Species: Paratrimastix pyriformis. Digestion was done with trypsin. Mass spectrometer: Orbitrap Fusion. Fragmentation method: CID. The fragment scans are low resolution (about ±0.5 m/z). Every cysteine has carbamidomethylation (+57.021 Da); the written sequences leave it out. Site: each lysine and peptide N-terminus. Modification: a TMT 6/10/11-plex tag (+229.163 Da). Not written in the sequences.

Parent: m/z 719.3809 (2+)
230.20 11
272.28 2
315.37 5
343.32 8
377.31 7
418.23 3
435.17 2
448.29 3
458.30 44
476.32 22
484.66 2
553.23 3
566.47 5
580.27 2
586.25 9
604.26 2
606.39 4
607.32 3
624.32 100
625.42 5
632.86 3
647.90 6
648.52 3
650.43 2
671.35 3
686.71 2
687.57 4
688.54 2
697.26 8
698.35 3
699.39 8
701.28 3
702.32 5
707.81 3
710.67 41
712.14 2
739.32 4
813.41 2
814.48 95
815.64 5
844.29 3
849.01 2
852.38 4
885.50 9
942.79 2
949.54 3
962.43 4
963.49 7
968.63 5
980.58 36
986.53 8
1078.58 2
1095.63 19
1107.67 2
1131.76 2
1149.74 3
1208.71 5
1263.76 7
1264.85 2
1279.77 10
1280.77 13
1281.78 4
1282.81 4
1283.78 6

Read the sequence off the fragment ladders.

The precursor at m/z 719.3809, charge 2+, has a neutral mass of 1436.747 Da.

y-ion ladder, read starting at the C-terminus, from H2O plus a proton (19.018):
y(n) 553.23: +534.21 = a gap of unknown composition
y(n) 624.32: +71.09 = A
y(n) 739.32: +115.00 = D
y(n) 852.38: +113.06 = L/I
y(n) 980.58: +128.20 = Q
y(n) 1095.63: +115.05 = D
Taking the last y ion from MH+ leaves 342.12 = L/I with the terminal +229.16

b series, reading in from the N-terminus, initial value a proton (1.007):
b1 343.32: +342.31 = L/I with the terminal +229.16
b2 458.30: +114.98 = D
b3 586.25: +127.95 = Q
b4 699.39: +113.14 = L/I
b5 814.48: +115.09 = D
b6 885.50: +71.02 = A
b7 986.53: +101.03 = T
b8 1149.74: +163.21 = Y
b9 1263.76: +114.02 = N
Final b -> MH+ less water: 155.98 = R

The matched peptide reads IDQLDATYNR and has a calculated mass of 1436.746 Da. The steps do not tell L from I, so the letters chosen there are not shown by the ladders.

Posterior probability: 99%
Ions assigned: 553.23 is y4 | 624.32 is y5 | 739.32 is y6 | 852.38 is y7 | 980.58 is y8 | 1095.63 is y9 | 343.32 is b1 | 458.30 is b2 | 586.25 is b3 | 699.39 is b4 | 814.48 is b5 | 885.50 is b6 | 986.53 is b7 | 1149.74 is b8 | 1263.76 is b9 | 606.39 is y5-H2O | 962.43 is y8-H2O | 963.49 is y8-NH3 | 1078.58 is y9-NH3 | 968.63 is b7-H2O | 315.37 is a1 | 671.35 is a4 | 710.67 is p-H2O 2+ | 625.42 is y5 isotope | 815.64 is b5 isotope | 1264.85 is b9 isotope